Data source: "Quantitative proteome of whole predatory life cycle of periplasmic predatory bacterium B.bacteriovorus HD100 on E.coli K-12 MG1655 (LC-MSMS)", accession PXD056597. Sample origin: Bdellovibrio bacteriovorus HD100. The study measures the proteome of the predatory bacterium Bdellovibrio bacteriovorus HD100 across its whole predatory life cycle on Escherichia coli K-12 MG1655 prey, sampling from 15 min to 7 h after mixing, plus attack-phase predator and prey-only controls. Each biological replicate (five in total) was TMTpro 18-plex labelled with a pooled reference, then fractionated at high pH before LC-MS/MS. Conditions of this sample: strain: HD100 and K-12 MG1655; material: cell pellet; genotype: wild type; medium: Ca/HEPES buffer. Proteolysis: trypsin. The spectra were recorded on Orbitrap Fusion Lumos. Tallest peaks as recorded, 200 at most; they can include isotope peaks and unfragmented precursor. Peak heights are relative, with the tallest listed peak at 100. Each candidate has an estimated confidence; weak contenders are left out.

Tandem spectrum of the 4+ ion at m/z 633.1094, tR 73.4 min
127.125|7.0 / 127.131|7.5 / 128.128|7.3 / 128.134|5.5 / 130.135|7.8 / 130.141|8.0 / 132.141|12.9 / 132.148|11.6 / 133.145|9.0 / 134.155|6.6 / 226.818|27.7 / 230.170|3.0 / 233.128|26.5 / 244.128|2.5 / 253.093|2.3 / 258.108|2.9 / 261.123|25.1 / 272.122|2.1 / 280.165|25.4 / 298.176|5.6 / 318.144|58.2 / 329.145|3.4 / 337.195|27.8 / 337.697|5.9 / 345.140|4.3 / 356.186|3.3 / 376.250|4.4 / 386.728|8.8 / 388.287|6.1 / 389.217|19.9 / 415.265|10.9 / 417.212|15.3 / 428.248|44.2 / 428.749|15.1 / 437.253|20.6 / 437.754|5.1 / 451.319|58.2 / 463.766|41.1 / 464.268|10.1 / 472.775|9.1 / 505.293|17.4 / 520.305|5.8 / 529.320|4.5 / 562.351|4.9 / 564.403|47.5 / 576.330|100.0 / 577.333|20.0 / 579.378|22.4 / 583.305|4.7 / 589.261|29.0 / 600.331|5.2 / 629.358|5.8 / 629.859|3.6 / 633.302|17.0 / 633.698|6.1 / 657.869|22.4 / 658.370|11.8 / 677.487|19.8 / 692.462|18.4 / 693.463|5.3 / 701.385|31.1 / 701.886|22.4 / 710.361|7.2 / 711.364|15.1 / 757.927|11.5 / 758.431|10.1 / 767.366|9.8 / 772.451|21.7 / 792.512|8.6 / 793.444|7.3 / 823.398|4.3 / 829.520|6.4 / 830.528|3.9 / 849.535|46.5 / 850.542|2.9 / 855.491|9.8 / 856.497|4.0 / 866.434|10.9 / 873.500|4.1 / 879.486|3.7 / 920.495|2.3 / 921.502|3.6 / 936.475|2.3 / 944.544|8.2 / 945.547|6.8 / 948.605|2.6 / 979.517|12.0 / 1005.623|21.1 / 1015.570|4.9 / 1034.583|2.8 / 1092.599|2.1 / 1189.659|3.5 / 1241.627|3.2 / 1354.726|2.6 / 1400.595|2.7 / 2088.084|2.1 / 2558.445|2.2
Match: (+304.21)-AEAPVTAALSGAEIDHLQK(+304.21)
Match confidence: secure
Modifications: a TMTpro tag on the N-terminus and a TMTpro tag on K19
Molecular formula: C99[13C]14H187N25[15N]4O35
Theoretical neutral mass: 2528.4095 Da
Error: -0.4 ppm
Matched intensity: 46%
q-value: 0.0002
Source protein: Magnesium transporter MgtE intracellular domain-containing protein (Bd3399, Q6MHY5)
Protein positions: 121-139
Neutral mass: 2528.408 Da
Stretches of unproven order: P4-V5, A12-E13
Peak identities:
* 576.330 = b3
* 451.319 = y1
* 701.385 = y10^2+
* 280.165 = int. PVT-H2O
* 579.378 = y2
* 657.869 = y9^2+
* 701.886 = y10^2+ M+1
* 772.451 = b5
* 577.333 = b3 M+1
* 692.462 = y3
* 505.293 = b2
* 132.141 = reporter ion
* 658.370 = y9^2+ M+1
* 132.148 = reporter ion
* 757.927 = y11^2+
* 415.265 = y4^2+
* 758.431 = y11^2+ M+1
* 855.491 = b6-H2O
* 472.775 = y5^2+
* 133.145 = reporter ion
* 130.141 = reporter ion
* 130.135 = reporter ion
* 127.131 = reporter ion
* 128.128 = reporter ion
* 793.444 = y12^2+
* 127.125 = reporter ion
* 134.155 = reporter ion
* 829.520 = y4
* 629.358 = y8^2+
* 298.176 = int. PVT
* 128.134 = reporter ion
* 693.463 = y3 M+1
* 562.351 = y2-NH3
* 1015.570 = b8
* 529.320 = y6^2+
* 376.250 = b1
* 345.140 = int. SGAE
* 873.500 = b6
* 856.497 = b6-H2O M+1
* 830.528 = y4 M+1
* 879.486 = y14^2+
* 629.859 = y8^2+ M+1
* 258.108 = int. GAE
* 244.128 = int. TAA
* 253.093 = int. DH
Further peaks fit a co-eluting peptide: (+304.21)-DYQPLLVSQVYDR (3+), giving b2 583.305, b3 711.364, y6 767.366, y7 866.434, b5 921.502, y8 979.517, b6 1034.583, y9 1092.599, y10 1189.659